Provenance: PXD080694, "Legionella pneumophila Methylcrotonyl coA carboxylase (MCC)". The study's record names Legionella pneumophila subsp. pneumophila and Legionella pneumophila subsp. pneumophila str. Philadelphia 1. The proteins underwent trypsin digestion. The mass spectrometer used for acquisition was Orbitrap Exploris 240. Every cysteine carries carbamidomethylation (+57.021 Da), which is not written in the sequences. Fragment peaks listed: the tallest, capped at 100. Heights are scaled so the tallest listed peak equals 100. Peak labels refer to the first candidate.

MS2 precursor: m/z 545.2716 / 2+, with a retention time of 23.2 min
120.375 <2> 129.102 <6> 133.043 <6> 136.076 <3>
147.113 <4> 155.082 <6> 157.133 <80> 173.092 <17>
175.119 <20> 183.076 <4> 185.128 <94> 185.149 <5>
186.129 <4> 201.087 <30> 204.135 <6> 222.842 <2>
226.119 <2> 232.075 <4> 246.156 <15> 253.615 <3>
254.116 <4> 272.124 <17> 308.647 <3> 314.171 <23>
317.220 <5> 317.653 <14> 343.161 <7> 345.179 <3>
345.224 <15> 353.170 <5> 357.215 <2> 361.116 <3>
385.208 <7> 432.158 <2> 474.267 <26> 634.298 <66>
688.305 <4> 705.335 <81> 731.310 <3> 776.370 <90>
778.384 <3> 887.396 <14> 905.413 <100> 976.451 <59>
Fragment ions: 133.04 is immonium C(cam) | 157.13 is a2 | 173.09 is int AE-CO | 175.12 is y1 | 183.08 is int AE-H2O | 185.13 is b2 | 186.13 is b2 isotope | 201.09 is int AE | 232.08 is int AC | 246.16 is y2 | 254.12 is int AEA-H2O | 272.12 is int AEA | 308.65 is y5-H2O 2+ | 314.17 is b3 | 317.65 is y5 2+ | 343.16 is int AEAA | 345.22 is y3 | 353.17 is y6 2+ | 357.22 is a4 | 361.12 is int ACE | 385.21 is b4 | 432.16 is int EAAC | 474.27 is y4 | 634.30 is y5 | 688.31 is y6-NH3 | 705.34 is y6 | 776.37 is y7 | 887.40 is y8-H2O | 905.41 is y8 | 976.45 is y9
Peptide call: LAEAACEVAR - very strong
Modifications: only the fixed ones; Chemical formula: C44H76N14O16S; Precursor error: +0.2 ppm; Intensity explained: 94%; From protein: Biotin carboxylase (lpg1829, Q5ZUG9); Protein positions: 278-287; Species: Legionella pneumophila; Neutral mass: 1088.529 Da; Order not shown by the fragments: none